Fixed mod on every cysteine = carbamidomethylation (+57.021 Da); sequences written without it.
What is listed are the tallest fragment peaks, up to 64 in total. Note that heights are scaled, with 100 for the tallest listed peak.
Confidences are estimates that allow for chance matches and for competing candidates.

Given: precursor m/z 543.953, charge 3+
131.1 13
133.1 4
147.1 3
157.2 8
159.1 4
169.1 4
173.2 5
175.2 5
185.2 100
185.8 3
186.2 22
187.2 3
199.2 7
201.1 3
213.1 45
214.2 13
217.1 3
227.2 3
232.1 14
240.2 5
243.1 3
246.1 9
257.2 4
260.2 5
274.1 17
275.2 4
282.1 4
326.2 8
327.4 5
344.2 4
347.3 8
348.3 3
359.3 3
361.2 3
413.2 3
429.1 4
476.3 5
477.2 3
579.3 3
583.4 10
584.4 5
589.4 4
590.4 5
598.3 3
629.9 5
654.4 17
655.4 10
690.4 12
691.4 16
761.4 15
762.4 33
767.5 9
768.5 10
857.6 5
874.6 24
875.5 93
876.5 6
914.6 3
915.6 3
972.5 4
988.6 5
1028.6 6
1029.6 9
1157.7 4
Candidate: ICVTGAGGFIASHLAR (strong, 90%)
Formula: C71H116N22O20S
Theoretical neutral mass: 1628.8457 Da
Share of listed intensity explained: 14%
Backbone bonds with an ion: 8 of 15
Taxon: Prymnesium parvum
Measured neutral mass: 1628.837 Da
Stretches of unproven order: I1-C2, V3-A6, S12-H13, L14-A15
Assigned peaks:
y1-H2O	157.2
y1	175.2
y2 or a2	246.1
b2	274.1
y3	359.3
y5	583.4
y6	654.4
y7	767.5
y8	914.6
y10	1028.6
b11-H2O	1029.6

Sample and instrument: The sample under study is from Prymnesium parvum. Sample details: strain: 12B1; material: lyophilized cell pellet; extract: tryptic peptides (urea/SDS lysate). The protease here was trypsin. The mass spectrometer used was Orbitrap Fusion, with HCD as the fragmentation method. The fragment scans are low resolution (about ±0.5 m/z).